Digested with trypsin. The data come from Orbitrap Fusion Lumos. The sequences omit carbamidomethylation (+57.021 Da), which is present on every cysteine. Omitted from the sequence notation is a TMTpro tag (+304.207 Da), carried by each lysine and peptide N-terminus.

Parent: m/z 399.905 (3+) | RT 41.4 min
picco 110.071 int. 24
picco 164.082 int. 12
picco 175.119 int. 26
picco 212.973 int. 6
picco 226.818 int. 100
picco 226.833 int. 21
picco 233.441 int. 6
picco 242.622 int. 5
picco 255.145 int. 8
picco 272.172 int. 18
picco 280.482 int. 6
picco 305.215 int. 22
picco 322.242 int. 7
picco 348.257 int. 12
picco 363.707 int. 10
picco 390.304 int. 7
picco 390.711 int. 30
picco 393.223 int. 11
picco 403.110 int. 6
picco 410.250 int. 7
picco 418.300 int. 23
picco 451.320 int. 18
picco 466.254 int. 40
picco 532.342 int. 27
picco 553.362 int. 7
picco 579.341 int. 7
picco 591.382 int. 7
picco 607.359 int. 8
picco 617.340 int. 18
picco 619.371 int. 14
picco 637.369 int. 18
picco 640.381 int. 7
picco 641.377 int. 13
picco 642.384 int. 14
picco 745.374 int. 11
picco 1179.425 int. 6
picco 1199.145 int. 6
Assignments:
ion	m/z
imm(H)	110.07
y1	175.12
y2-NH3	255.15
y2	272.17
intact tag	305.22
a1	390.30
y7++	390.71
b1	418.30
y4	466.25
b2	532.34
y5	579.34
a3	591.38
b3	619.37
First choice: LNSLGHPR, probability 99%
Mods: only the fixed ones
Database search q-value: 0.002
Measured neutral mass: 1196.693 Da